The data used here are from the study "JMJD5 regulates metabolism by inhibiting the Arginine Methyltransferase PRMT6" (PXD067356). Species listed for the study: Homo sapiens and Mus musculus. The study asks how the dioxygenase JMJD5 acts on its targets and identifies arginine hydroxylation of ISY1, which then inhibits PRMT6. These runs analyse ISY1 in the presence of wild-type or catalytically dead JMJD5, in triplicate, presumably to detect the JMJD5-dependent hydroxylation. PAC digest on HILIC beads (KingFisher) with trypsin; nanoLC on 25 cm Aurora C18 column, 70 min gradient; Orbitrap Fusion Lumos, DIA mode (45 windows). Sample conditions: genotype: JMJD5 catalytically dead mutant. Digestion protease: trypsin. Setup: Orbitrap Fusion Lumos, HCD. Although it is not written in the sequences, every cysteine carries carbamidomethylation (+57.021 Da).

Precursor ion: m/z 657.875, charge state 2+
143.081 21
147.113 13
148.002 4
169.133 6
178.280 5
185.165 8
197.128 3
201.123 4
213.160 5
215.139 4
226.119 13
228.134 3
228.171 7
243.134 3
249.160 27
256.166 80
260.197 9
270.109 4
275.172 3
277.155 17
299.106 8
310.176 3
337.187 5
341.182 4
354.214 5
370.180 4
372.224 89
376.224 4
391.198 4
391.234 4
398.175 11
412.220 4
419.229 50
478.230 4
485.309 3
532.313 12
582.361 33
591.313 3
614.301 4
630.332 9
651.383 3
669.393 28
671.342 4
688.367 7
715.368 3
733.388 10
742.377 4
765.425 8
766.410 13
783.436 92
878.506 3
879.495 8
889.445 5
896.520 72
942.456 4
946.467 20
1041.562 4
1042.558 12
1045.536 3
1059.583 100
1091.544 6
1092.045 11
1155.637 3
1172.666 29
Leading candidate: [+43.0058]-VIYINSPLPQK
How sure: 90%
Also possible: none
Formula: C61H99N15O17 | Monoisotopic mass: 1313.7343 Da | Share of listed intensity explained: 81% | Organism: Homo sapiens | Residues the ladder does not order: none
Peaks accounted for:
147.113: y1
275.172: y2
372.224: y3
485.309: y4
582.361: y5
669.393: y6
783.436: y7
896.520: y8
1059.583: y9
1172.666: y10
143.081: b1
256.166: b2
419.229: b3
532.313: b4
733.388: b6
354.214: y3-H2O
651.383: y6-H2O
765.425: y7-H2O
766.410: y7-NH3
878.506: y8-H2O
879.495: y8-NH3
1042.558: y9-NH3
1155.637: y10-NH3
228.171: a2
391.234: a3
226.119: internal PQ
228.134: internal IN
249.160: internal IY-CO
277.155: internal IY
391.198: internal YIN
412.220: internal INSP
478.230: internal YINS